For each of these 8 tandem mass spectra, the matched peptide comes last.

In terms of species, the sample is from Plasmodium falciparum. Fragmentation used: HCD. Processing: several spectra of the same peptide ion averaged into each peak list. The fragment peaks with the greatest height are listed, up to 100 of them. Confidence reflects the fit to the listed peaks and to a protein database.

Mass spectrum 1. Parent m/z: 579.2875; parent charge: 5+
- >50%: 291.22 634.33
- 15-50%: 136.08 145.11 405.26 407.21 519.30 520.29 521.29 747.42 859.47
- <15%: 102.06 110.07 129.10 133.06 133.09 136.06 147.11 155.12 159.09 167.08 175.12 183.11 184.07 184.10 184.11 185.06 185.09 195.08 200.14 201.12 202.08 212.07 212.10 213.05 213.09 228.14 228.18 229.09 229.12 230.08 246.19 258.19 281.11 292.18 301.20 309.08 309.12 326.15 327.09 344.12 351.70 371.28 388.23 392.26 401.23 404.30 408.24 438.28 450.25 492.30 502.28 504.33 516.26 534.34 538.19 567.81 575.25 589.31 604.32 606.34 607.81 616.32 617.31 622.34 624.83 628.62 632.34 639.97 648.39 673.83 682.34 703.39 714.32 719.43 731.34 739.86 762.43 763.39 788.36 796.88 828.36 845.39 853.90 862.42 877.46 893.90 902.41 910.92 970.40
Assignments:
| m/z | ion |
|---|---|
| 291.22 | y1 +K[iTRAQ4plex] |
| 405.26 | y2 +N |
| 519.30 | y3 +N |
| 862.42 | y6 +NND |
| 567.81 | y7²⁺ +K[iTRAQ4plex] |
| 624.83 | y8²⁺ +N |
| 682.34 | y9²⁺ +D |
| 739.86 | y10²⁺ +D |
| 796.88 | y11²⁺ +N |
| 853.90 | y12²⁺ +N |
| 910.92 | y13²⁺ +N |
| 639.97 | y14³⁺ +P |
| 292.18 | b1 +[iTRAQ4plex]-F |
| 407.21 | b2 +D |
| 520.29 | b3 +L |
| 634.33 | b4 +N |
| 747.42 | b5 +I |
| 388.23 | y2-NH3 |
| 731.34 | y5-NH3 |
| 845.39 | y6-NH3 |
| 673.83 | y9-NH3²⁺ |
| 788.36 | y11-NH3²⁺ |
| 902.41 | y13-NH3²⁺ |
| 502.28 | b3-H2O |
| 616.32 | b4-H2O |
| 617.31 | b4-NH3 |
| 492.30 | a3 |
| 606.34 | a4 |
| 719.43 | a5 |
| 184.11 | internal PN-CO |
| 185.09 | internal DP-CO |
| 200.14 | internal LN-CO |
| 201.12 | internal DL-CO |
| 202.08 | internal ND-CO |
| 212.10 | internal PN |
| 213.09 | internal DP |
| 228.14 | internal LN |
| 229.09 | internal NN |
| 229.12 | internal DL |
| 230.08 | internal ND |
| 326.15 | internal PNN |
| 344.12 | internal NND |
| 145.11 | whole tag |
| 521.29 | b3 iso1 |
Match: [iTRAQ4plex]-FDLNIIDPNNNDDNK[iTRAQ4plex]NNDNNK[iTRAQ4plex] (prob. 99%)
Chemical formula: C112[13C]9H190N35[15N]3O44

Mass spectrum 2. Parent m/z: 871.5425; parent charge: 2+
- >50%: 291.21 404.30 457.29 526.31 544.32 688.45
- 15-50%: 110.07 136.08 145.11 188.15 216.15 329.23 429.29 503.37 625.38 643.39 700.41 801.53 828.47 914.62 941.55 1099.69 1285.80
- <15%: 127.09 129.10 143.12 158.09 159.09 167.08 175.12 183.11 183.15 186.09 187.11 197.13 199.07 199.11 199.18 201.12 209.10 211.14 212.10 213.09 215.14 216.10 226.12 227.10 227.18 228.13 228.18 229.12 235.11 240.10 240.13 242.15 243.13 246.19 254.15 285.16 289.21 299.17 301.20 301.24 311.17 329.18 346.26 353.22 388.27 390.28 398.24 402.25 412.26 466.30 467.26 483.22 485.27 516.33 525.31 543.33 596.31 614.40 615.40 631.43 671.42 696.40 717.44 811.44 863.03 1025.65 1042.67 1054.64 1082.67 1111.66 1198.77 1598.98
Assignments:
| m/z | ion |
|---|---|
| 291.21 | y1 +K[iTRAQ4plex] |
| 404.30 | y2 +L |
| 503.37 | y3 +V |
| 631.43 | y4 +Q |
| 688.45 | y5 +G |
| 801.53 | y6 +I |
| 914.62 | y7 +I |
| 1042.67 | y8 +Q |
| 1099.69 | y9 +G |
| 1198.77 | y10 +V |
| 1285.80 | y11 +S |
| 216.15 | b1 +[iTRAQ4plex]-A |
| 329.23 | b2 +L |
| 457.29 | b3 +Q |
| 544.32 | b4 +S |
| 643.39 | b5 +V |
| 700.41 | b6 +G |
| 828.47 | b7 +Q |
| 941.55 | b8 +I |
| 1054.64 | b9 +I |
| 1111.66 | b10 +G |
| 614.40 | y4-NH3 |
| 671.42 | y5-NH3 |
| 1025.65 | y8-NH3 |
| 1082.67 | y9-NH3 |
| 526.31 | b4-H2O |
| 625.38 | b5-H2O |
| 811.44 | b7-NH3 |
| 188.15 | a1 |
| 301.24 | a2 |
| 429.29 | a3 |
| 516.33 | a4 |
| 615.40 | a5 |
| 863.03 | prec-NH3²⁺ |
| 158.09 | internal GQ-CO |
| 186.09 | internal GQ |
| 187.11 | internal SV |
| 199.18 | internal II-CO |
| 216.10 | internal QS |
| 227.18 | internal II |
| 228.13 | internal QV |
| 242.15 | internal LQ |
| 285.16 | internal VGQ |
| 299.17 | internal GQI |
| 311.17 | internal LQS-H2O |
| 329.18 | internal LQS |
| 398.24 | internal VGQI |
| 412.26 | internal GQII |
| 145.11 | whole tag |
Match: [iTRAQ4plex]-ALQSVGQIIGQVLK[iTRAQ4plex] (prob. 99%)
Chemical formula: C73[13C]6H140N20[15N]2O21

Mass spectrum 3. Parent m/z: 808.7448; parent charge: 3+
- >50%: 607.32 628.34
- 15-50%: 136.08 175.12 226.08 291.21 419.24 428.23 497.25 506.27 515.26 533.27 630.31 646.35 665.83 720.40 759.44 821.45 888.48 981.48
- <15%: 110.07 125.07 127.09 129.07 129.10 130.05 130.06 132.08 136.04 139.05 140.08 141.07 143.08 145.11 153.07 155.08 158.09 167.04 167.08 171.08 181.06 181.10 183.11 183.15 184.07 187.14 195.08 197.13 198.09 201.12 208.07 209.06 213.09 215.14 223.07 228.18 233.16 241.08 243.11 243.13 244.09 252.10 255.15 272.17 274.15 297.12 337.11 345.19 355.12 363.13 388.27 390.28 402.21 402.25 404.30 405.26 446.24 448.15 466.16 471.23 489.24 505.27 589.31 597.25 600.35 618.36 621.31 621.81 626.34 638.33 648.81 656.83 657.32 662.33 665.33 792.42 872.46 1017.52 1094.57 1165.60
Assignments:
| m/z | ion |
|---|---|
| 175.12 | y1 +R |
| 272.17 | y2 +P |
| 419.24 | y3 +F |
| 506.27 | y4 +S |
| 607.32 | y5 +T |
| 720.40 | y6 +I |
| 821.45 | y7 +T |
| 981.48 | y8 +C[Carbamidomethyl] |
| 1094.57 | y9 +L |
| 1165.60 | y10 +A |
| 274.15 | b1 +[iTRAQ4plex]-E |
| 345.19 | b2 +A |
| 446.24 | b3 +T |
| 533.27 | b4 +S |
| 646.35 | b5 +I |
| 759.44 | b6 +L |
| 888.48 | b7 +E |
| 1017.52 | b8 +E |
| 158.09 | y1-NH3 |
| 255.15 | y2-NH3 |
| 402.21 | y3-NH3 |
| 489.24 | y4-NH3 |
| 589.31 | y5-H2O |
| 638.33 | y11-H2O²⁺ |
| 428.23 | b3-H2O |
| 515.26 | b4-H2O |
| 628.34 | b5-H2O |
| 505.27 | a4 |
| 618.36 | a5 |
| 183.11 | internal SI-H2O |
| 187.14 | internal TI-CO |
| 197.13 | internal TI-H2O |
| 201.12 | internal SI |
| 215.14 | internal TI |
| 226.08 | internal EN-H2O |
| 243.11 | internal NQ |
| 243.13 | internal LE |
| 244.09 | internal EN |
| 145.11 | whole tag |
Match: [iTRAQ4plex]-EATSILEENQALC[Carbamidomethyl]TITSFPR (prob. 99%)
Chemical formula: C101[13C]3H170N27[15N]O36S

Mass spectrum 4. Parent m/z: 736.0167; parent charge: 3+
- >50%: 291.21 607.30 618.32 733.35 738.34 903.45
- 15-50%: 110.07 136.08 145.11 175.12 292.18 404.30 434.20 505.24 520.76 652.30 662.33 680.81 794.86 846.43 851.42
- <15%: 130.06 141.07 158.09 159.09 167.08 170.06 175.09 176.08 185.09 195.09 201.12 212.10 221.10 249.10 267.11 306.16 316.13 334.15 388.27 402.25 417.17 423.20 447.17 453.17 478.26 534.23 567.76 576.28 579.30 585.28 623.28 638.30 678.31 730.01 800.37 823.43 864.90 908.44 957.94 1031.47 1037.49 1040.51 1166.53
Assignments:
| m/z | ion |
|---|---|
| 175.12 | y1 +R |
| 434.20 | y4 +GSD |
| 505.24 | y5 +A |
| 618.32 | y6 +L |
| 733.35 | y7 +D |
| 846.43 | y8 +I |
| 903.45 | y9 +G |
| 1040.51 | y10 +H |
| 520.76 | y10²⁺ |
| 585.28 | y11²⁺ +E |
| 678.31 | y13²⁺ +GE |
| 800.37 | y15²⁺ +MI |
| 864.90 | y16²⁺ +E |
| 957.94 | y17²⁺ +W |
| 292.18 | b1 +[iTRAQ4plex]-F |
| 478.26 | b2 +W |
| 607.30 | b3 +E |
| 738.34 | b4 +M |
| 851.42 | b5 +I |
| 908.44 | b6 +G |
| 1037.49 | b7 +E |
| 1166.53 | b8 +E |
| 652.30 | b9²⁺ +H |
| 680.81 | b10²⁺ +G |
| 794.86 | b12²⁺ +ID |
| 158.09 | y1-NH3 |
| 417.17 | y4-NH3 |
| 576.28 | y11-H2O²⁺ |
| 579.30 | a3 |
| 823.43 | a5 |
| 730.01 | prec-H2O³⁺ |
| 195.09 | internal HG |
| 249.10 | internal EH-H2O |
| 267.11 | internal EH |
| 316.13 | internal WE |
| 423.20 | internal HGID |
| 447.17 | internal WEM |
| 453.17 | internal GEEH |
| 110.07 | immonium H |
| 159.09 | immonium W |
| 145.11 | whole tag |
Match: [iTRAQ4plex]-FWEMIGEEHGIDLAGSDR (prob. 99%)
Chemical formula: C94[13C]3H144N25[15N]O31S

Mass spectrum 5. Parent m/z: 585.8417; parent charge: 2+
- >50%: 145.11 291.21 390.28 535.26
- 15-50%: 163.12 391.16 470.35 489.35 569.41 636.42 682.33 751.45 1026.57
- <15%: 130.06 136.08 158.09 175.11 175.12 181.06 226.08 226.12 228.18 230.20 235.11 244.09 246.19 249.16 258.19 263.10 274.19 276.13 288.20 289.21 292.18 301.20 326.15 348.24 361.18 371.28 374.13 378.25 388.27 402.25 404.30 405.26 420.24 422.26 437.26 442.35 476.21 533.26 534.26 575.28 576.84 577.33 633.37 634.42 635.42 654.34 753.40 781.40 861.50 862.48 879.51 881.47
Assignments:
| m/z | ion |
|---|---|
| 291.21 | y1 +K[iTRAQ4plex] |
| 390.28 | y2 +V |
| 489.35 | y3 +V |
| 636.42 | y4 +F |
| 751.45 | y5 +D |
| 879.51 | y6 +Q |
| 292.18 | b1 +[iTRAQ4plex]-F |
| 420.24 | b2 +Q |
| 535.26 | b3 +D |
| 682.33 | b4 +F |
| 781.40 | b5 +V |
| 274.19 | y1-NH3 |
| 861.50 | y6-H2O |
| 654.34 | a4 |
| 753.40 | a5 |
| 576.84 | prec-H2O²⁺ |
| 577.33 | prec-NH3²⁺ |
| 235.11 | internal DF-CO |
| 244.09 | internal QD |
| 263.10 | internal DF |
| 391.16 | internal QDF |
| 145.11 | whole tag |
Match: [iTRAQ4plex]-FQDFVVK[iTRAQ4plex] (prob. 99%)
Chemical formula: C51[13C]6H87N11[15N]2O13

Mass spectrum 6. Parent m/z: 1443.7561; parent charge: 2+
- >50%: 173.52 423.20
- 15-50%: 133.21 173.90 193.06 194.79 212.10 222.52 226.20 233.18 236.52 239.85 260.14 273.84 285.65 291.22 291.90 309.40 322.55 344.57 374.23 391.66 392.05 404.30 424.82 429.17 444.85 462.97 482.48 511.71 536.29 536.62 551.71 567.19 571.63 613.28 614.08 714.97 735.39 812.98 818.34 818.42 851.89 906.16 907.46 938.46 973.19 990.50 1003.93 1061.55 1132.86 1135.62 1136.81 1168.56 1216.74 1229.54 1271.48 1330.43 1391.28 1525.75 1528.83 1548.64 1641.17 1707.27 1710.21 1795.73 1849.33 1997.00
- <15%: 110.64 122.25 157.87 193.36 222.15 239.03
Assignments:
| m/z | ion |
|---|---|
| 291.22 | y1 +K[iTRAQ4plex] |
| 404.30 | y2 +I |
| 260.14 | b1 +[iTRAQ4plex]-D |
| 423.20 | b2 +Y |
| 536.29 | b3 +I |
| 735.39 | b5 +QA |
| 907.46 | b7 +TA |
| 818.42 | b6-H2O |
| 1061.55 | b9-H2O |
Match: [iTRAQ4plex]-DYIQATATAVLPMLNYELSDEIK[iTRAQ4plex] (prob. 90%)
Chemical formula: C124[13C]6H208N28[15N]2O41S

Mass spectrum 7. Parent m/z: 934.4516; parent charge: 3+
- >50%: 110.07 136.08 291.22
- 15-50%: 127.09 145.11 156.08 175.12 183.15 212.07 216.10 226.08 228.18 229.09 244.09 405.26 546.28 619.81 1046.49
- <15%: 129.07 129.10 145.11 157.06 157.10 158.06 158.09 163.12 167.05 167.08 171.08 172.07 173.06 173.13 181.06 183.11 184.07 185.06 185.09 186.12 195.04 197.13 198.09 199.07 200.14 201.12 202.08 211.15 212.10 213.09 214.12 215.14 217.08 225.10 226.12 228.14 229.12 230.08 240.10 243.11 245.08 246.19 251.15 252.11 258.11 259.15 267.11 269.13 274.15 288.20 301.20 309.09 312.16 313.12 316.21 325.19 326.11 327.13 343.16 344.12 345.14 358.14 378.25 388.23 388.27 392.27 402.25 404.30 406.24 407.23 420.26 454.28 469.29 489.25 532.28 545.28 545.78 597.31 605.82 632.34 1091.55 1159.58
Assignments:
| m/z | ion |
|---|---|
| 175.12 | y1 +R |
| 632.34 | y5 |
| 1046.49 | y9 |
| 1159.58 | y10 +I |
| 274.15 | b1 +[iTRAQ4plex]-E |
| 489.25 | b6²⁺ |
| 1091.55 | b7 +N |
| 546.28 | b7²⁺ |
| 619.81 | b8²⁺ +F |
| 158.09 | y1-NH3 |
| 145.11 | whole tag |
Match: [iTRAQ4plex]-EMK[iTRAQ4plex]ENGNFFEQIGNNENTLER (prob. 90%)
Chemical formula: C113[13C]6H185N33[15N]2O41S

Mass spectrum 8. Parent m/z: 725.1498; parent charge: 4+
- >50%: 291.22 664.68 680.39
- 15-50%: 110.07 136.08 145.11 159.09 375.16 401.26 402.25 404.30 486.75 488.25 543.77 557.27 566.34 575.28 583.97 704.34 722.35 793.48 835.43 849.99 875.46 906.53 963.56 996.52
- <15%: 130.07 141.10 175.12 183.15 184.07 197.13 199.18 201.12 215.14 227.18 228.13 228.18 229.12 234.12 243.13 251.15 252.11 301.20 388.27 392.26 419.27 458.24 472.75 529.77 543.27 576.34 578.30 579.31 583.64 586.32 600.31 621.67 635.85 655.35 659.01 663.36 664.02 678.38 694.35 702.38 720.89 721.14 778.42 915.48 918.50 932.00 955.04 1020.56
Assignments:
| m/z | ion |
|---|---|
| 291.22 | y1 +K[iTRAQ4plex] |
| 419.27 | y2 +Q |
| 566.34 | y3 +F |
| 680.39 | y4 +N |
| 849.99 | y11²⁺ |
| 963.56 | y13²⁺ +NI |
| 375.16 | b2 +[iTRAQ4plex]-DD |
| 488.25 | b3 +L |
| 575.28 | b4 +S |
| 722.35 | b5 +F |
| 835.43 | b6 +L |
| 486.75 | b7²⁺ +H |
| 543.77 | b8²⁺ +N |
| 600.31 | b9²⁺ +I |
| 875.46 | b12²⁺ +YK[iTRAQ4plex]D |
| 583.97 | b12³⁺ |
| 932.00 | b13²⁺ +I |
| 621.67 | b13³⁺ |
| 996.52 | b14²⁺ +E |
| 664.68 | b14³⁺ |
| 702.38 | b15³⁺ +I |
| 401.26 | y2-H2O |
| 402.25 | y2-NH3 |
| 663.36 | y4-NH3 |
| 955.04 | y13-NH3²⁺ |
| 557.27 | b4-H2O |
| 704.34 | b5-H2O |
| 694.35 | a5 |
| 720.89 | prec-NH3⁴⁺ |
| 199.18 | internal IL-CO |
| 201.12 | internal LS |
| 215.14 | internal IE-CO |
| 227.18 | internal IL |
| 228.13 | internal NI |
| 229.12 | internal DL |
| 243.13 | internal IE |
| 251.15 | internal LH |
| 252.11 | internal HN |
| 110.07 | immonium H |
| 136.08 | immonium Y |
| 145.11 | whole tag |
| 721.14 | prec-NH3⁴⁺ iso1 |
Match: [iTRAQ4plex]-DDLSFLHNIYK[iTRAQ4plex]DIEILNFQK[iTRAQ4plex] (prob. 99%)
Chemical formula: C126[13C]9H209N30[15N]3O37